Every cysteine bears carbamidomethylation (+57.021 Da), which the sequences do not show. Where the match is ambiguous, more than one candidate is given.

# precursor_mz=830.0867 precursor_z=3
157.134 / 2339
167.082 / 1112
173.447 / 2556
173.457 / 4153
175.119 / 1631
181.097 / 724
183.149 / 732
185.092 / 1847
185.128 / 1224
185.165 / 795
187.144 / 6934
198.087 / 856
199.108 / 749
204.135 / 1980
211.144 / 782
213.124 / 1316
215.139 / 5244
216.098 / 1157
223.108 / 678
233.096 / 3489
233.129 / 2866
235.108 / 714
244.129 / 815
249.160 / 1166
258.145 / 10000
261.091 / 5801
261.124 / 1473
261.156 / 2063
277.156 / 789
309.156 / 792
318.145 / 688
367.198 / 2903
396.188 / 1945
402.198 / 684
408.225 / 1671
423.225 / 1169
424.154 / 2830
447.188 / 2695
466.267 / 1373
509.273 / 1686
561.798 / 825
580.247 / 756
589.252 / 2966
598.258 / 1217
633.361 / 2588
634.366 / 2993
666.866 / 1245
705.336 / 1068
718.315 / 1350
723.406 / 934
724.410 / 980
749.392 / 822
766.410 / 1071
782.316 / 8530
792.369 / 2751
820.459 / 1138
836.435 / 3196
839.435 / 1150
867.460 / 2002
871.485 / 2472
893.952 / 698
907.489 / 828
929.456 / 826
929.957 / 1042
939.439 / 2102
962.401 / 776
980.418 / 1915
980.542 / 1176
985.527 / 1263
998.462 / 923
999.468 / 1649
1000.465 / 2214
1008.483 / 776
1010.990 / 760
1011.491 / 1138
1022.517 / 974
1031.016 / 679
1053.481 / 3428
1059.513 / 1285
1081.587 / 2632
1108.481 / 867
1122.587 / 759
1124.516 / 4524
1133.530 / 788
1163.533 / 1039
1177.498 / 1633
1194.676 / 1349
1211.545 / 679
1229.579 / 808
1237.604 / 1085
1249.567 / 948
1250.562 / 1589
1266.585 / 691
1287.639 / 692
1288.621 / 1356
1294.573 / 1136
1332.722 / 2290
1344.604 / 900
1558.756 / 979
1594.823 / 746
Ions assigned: b6 (782.316), b10-H2O 2+ (589.252), y3 (367.198), y10 (1081.587), y8 (867.460), y2 (204.135), b8 (980.418), b10-H2O (1177.498), y4 (466.267), b6-CH4SO (718.315), y11 (1194.676), b10 2+ (598.258), y9 (980.542), b11 (1294.573), y7 (766.410), b9 (1108.481), y7-NH3 (749.392), b8-H2O (962.401), a11 (1266.585)
First choice: M(ox)YRDAEPTQSVLTITSNVVYGK
Assignment confidence: near certain
Monoisotopic mass: 2487.2315 Da
Precursor error: +2.7 ppm
Matched intensity: 21%
Bond coverage: 12 of 21
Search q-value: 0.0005
Protein: Formate acetyltransferase (pflB, D5RDZ7)
Position in protein: 582-603
Species: Fusobacterium nucleatum

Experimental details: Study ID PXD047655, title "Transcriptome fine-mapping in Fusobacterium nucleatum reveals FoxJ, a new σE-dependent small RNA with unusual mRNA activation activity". Source species: Fusobacterium nucleatum subsp. nucleatum ATCC 23726. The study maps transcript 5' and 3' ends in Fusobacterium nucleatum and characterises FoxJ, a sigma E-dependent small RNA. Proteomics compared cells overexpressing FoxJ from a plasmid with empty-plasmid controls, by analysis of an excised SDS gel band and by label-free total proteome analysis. Sample details: strain: ATCC 23726; material: cells; genome: NZ_CP028109.1. The proteins were cleaved with trypsin. Mass spectrometer: Orbitrap Fusion. Fragmentation method: HCD.